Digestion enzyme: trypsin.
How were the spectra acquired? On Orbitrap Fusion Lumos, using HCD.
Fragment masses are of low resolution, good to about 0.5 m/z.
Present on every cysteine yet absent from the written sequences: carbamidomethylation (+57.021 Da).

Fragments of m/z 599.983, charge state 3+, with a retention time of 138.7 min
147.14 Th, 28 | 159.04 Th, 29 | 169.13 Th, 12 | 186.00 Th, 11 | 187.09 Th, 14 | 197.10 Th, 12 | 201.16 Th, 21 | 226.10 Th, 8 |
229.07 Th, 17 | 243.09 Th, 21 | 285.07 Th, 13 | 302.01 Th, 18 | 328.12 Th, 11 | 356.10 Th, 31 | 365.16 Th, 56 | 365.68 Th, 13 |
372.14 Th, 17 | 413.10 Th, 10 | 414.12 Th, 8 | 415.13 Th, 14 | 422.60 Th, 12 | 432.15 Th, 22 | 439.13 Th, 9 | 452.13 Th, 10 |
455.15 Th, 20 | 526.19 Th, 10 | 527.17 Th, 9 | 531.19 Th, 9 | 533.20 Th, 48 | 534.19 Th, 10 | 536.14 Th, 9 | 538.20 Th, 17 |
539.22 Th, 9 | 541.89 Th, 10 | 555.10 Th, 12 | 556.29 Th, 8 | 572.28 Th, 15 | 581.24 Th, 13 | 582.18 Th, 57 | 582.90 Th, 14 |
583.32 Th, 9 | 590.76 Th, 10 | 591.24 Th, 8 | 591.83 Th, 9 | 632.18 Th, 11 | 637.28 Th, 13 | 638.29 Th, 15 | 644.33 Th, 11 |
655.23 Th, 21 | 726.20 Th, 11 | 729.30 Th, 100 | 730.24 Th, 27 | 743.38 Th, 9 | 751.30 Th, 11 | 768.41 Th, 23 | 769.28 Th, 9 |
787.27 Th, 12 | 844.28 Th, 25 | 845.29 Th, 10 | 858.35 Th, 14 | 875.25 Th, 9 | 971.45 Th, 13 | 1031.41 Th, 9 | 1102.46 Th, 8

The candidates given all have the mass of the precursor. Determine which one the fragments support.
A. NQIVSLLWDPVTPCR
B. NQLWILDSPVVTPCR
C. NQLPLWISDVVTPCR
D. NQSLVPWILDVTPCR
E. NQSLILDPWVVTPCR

Answer: A, NQIVSLLWDPVTPCR. The b and y ions that match come to 14 for A, 10 for B, 5 for C, 5 for D and 5 for E.

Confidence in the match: secure, 99%
Explained peaks: 159.04: imm W; 243.09: b_2+; 328.12: a_3+; 356.10: b_3+; 365.16: y_6++; 415.13: y_3-NH3+; 422.60: y_7++; 432.15: y_3+; 455.15: b_4+; 526.19: b_9-H2O++; 533.20: y_4+; 534.19: y_4+ isotope; 572.28: y_9++; 632.18: y_5+; 637.28: b_6-H2O+; 638.29: b_6-NH3+; 655.23: b_6+; 729.30: y_6+; 730.24: y_6+ isotope; 768.41: b_7+; 769.28: b_7+ isotope; 844.28: y_7+; 845.29: y_7+ isotope